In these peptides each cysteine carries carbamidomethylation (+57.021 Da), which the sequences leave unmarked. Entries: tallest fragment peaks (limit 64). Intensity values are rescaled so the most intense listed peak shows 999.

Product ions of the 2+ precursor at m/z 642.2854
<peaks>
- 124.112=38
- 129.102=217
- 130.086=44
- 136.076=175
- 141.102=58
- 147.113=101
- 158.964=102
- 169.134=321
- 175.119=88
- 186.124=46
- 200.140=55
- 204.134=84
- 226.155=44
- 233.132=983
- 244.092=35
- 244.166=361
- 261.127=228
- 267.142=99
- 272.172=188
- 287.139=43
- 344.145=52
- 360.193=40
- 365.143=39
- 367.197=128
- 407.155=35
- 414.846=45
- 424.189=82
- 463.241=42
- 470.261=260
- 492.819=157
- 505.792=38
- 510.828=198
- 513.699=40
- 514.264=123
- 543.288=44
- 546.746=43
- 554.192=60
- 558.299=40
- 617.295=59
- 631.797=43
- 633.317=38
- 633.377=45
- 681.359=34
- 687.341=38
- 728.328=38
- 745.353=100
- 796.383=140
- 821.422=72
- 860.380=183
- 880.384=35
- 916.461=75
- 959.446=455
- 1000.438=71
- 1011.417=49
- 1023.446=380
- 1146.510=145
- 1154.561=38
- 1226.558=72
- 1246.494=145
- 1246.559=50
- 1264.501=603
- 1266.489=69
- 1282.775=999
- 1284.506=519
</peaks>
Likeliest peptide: M(ox)IYDQM(ox)PEPK
Confidence: firm
Modified residues: oxidation on M1 and oxidation on M6; Formula: C55H86N12O19S2; Monoisotopic mass: 1282.5574 Da; Matched intensity: 43%; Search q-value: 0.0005; Source protein: NADH-quinone oxidoreductase subunit B (NCAV_0265, A0A2K5APA0); Residues: 112-121; Residues the ladder does not order: M1-I2, P7-E8
Peak assignments:
y1-H2O	129.102
y1-NH3	130.086
imm Y	136.076
y1	147.113
y2-H2O	226.155
a2	233.132
y2	244.166
b2	261.127
b3-CH4SO	360.193
int. YDQ	407.155
b3	424.189
y4	470.261
int. YDQM(ox)	554.192
y5	617.295
y6-CH4SO	681.359
y6-NH3	728.328
y6	745.353
y7-CH4SO	796.383
y7	860.380
y8-CH4SO	959.446
y8	1023.446

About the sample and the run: Sample: Candidatus Nitrosocaldus cavascurensis. Recorded for this sample: material: cell membrane fraction; medium: freshwater medium with 1 mM ammonium chloride and 1 mM pyruvate; setting: bioreactor batch culture at 68 °C, pH 7.0; extract: n-dodecyl-beta-D-maltoside solubilized membrane proteins, blue-native PAGE gel bands. Peptides were produced with trypsin as the protease. Mass spectrometer: Q Exactive HF. These are deconvoluted peaks, so an ion of higher charge, the precursor included, can appear at its 1+ m/z.